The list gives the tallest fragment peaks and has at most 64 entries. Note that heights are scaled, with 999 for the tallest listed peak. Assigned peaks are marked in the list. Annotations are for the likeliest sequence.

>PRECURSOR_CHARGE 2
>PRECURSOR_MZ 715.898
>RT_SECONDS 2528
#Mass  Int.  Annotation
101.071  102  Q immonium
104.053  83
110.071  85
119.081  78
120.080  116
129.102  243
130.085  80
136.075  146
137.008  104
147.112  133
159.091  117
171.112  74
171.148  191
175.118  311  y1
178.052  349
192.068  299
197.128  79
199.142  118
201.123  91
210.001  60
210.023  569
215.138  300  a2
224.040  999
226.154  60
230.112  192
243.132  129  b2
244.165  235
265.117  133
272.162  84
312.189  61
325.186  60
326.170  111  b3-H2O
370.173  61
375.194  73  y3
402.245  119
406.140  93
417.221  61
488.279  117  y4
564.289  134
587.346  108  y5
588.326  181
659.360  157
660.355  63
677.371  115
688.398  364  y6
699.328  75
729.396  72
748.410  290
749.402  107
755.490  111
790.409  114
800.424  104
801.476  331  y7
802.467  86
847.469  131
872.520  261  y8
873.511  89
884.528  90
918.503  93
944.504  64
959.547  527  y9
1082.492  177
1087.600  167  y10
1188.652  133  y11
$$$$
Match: ELTQSAITVLAER (confident)
Precursor neutral mass: 1429.781 Da

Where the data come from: The sample was digested using trypsin. Acquisition was done on Q Exactive HF.